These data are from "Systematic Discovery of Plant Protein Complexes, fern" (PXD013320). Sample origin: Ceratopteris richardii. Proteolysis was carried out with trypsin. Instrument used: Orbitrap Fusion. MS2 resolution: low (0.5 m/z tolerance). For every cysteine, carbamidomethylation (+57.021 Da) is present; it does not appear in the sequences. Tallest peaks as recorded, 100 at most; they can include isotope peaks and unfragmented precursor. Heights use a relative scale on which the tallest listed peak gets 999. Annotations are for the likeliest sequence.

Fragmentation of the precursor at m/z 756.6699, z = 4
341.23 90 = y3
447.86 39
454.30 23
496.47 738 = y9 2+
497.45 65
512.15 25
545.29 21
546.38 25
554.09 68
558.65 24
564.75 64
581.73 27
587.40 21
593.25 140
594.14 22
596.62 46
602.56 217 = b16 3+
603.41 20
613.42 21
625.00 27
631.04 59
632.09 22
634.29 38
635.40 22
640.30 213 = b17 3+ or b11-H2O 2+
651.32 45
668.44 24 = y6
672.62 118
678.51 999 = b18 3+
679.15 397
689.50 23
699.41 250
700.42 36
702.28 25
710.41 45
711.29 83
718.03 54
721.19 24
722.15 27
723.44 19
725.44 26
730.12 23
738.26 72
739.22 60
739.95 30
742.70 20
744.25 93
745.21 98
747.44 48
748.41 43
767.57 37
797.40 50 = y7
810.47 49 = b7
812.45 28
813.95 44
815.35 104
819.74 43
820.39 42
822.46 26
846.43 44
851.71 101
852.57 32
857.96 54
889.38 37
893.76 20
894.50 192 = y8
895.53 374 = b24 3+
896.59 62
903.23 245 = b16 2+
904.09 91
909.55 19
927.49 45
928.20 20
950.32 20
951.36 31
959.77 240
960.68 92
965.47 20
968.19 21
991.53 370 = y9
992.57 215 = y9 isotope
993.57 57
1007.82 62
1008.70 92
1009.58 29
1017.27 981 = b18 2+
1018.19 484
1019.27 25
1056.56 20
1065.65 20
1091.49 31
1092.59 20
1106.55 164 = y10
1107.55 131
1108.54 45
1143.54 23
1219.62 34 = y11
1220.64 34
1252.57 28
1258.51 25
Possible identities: {"EGRPIEKPIYNHVTGLLDPPETILPPK": "firm, 99%"}
Modified residues: none
Molecular formula: C139H223N35O40
Monoisotopic mass: 3022.6492 Da
Precursor error: +0.4 ppm
Backbone bonds with an ion: 8 of 26
Protein: Phosphoribulokinase (KP509_37G044300, A0A8T2Q8H4)
Protein positions: 156-182
Protein's organism: Ceratopteris richardii
Neutral mass: 3022.650 Da
Residues the ladder does not order: E1-K7, P8-L16, T22-L24, P25-K27